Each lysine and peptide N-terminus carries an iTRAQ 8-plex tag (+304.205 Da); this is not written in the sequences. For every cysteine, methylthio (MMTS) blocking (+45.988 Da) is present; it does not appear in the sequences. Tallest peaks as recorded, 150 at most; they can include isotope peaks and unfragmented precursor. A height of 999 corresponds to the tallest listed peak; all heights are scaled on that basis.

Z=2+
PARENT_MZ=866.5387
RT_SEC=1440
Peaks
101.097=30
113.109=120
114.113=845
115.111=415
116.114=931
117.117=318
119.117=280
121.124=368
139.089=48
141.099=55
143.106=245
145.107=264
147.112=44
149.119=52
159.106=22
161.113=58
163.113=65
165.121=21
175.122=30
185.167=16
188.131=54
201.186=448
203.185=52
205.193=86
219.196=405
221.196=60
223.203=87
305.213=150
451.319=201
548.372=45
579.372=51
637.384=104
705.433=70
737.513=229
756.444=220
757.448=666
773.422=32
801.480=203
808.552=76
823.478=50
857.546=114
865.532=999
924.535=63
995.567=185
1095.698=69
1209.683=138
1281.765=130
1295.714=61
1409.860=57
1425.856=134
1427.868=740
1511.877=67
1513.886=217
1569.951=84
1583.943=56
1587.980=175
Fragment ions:
- 451.32: y1
- 637.38: y3
- 823.48: y5
- 924.54: y6
- 995.57: y7
- 737.51: b1
- 808.55: b2
- 1095.70: b5
- 1281.77: b7
- 305.21: whole tag
- 113.11: reporter
- 114.11: reporter
- 115.11: reporter
- 116.11: reporter
- 117.12: reporter
- 119.12: reporter
Ranked matches:
- KATSVGEK, probability 98%
PTMs: only the fixed ones | Chemical formula: C55[13C]21H134N19[15N]3O22 | Mass error: -1.7 ppm | Explained intensity: 39% | Cleavages seen: 5 of 7 | Precursor neutral mass: 1731.063 Da | Order taken from the database: S4-V5, G6-E7

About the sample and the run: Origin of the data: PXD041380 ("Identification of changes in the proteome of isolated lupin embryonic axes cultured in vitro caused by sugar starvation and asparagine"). Species in the dataset: Lupinus albus and Lupinus mutabilis. Sample conditions: material: embryonic axes; time: 96 h in vitro culture; medium: Heller medium. The proteins were cleaved with trypsin. Data acquired on Q Exactive.